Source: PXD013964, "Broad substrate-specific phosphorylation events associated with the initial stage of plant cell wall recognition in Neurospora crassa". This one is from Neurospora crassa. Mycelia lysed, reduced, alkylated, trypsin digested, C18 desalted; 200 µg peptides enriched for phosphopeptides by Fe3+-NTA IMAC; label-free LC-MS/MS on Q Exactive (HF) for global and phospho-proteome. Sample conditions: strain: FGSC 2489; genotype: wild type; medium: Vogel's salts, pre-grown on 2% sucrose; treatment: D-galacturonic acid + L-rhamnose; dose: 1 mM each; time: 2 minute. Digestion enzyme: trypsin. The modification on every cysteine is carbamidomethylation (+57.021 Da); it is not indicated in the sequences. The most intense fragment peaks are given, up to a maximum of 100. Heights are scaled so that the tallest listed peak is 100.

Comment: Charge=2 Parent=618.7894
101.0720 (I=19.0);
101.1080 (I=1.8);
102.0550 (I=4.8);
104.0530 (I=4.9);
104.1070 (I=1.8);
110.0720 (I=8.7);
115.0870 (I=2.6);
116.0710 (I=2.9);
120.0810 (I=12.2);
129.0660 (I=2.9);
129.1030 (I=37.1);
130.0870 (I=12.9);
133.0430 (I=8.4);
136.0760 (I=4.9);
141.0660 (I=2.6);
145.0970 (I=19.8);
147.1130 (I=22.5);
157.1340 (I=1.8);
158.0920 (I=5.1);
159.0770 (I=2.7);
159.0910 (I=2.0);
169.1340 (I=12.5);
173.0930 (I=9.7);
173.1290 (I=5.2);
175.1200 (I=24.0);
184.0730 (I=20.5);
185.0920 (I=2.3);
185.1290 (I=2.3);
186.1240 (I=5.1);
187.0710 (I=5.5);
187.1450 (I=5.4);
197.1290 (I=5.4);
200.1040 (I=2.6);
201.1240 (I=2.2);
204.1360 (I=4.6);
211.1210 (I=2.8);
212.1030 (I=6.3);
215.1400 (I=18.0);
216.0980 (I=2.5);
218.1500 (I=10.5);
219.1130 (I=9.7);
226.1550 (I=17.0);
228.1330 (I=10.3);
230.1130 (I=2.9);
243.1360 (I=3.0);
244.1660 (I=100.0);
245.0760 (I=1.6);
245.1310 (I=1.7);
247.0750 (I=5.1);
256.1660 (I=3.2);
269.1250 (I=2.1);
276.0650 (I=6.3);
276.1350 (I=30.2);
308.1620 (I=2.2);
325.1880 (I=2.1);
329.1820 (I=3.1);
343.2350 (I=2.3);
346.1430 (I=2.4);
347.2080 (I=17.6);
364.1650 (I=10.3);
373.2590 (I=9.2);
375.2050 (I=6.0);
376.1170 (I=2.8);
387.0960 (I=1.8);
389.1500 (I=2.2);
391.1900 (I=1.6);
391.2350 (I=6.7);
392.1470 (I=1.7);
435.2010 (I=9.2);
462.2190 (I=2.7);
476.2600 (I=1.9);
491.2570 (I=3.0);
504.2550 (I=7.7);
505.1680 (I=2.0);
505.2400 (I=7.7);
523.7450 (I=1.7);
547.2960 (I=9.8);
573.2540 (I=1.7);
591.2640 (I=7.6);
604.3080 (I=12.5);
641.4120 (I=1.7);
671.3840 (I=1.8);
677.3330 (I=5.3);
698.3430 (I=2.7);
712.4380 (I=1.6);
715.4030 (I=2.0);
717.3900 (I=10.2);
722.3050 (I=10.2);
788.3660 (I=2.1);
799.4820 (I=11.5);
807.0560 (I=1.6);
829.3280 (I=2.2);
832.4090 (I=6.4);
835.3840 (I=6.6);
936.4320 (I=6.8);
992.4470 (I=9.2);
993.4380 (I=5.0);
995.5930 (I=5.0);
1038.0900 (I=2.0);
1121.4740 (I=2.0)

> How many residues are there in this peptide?
It contains 11 residues.

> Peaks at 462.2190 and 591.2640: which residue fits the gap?
They sit 129.0450 apart, and that matches glutamate (E) (residue mass 129.0426).

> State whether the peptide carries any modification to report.
The answer is no.

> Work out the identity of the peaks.
y1 +K	147.1130
y2 +A	218.1500
y4 +DE	462.2190
y5 +E	591.2640
y6 +M	722.3050
y7 +L	835.3840
y8 +T	936.4320
b2 +TA	173.0930
y1-H2O	129.1030
y1-NH3	130.0870
y2-NH3	201.1240
y3-H2O	329.1820
y5-H2O	573.2540
y9-H2O++	523.7450
a2	145.0970
Q immonium	101.0720
K immonium	101.1080
E immonium	102.0550
M immonium	104.0530

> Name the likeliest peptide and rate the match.
TAQTLMEDEAK
Estimated probability: 0.99
Next best: none found

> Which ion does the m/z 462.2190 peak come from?
The peak at m/z 462.2190 is assigned to y4, which represents the last 4 residues (DEAK), charge 1+.

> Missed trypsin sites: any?
It has none.

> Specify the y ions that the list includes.
y1, y2, y4, y5, y6, y7 and y8.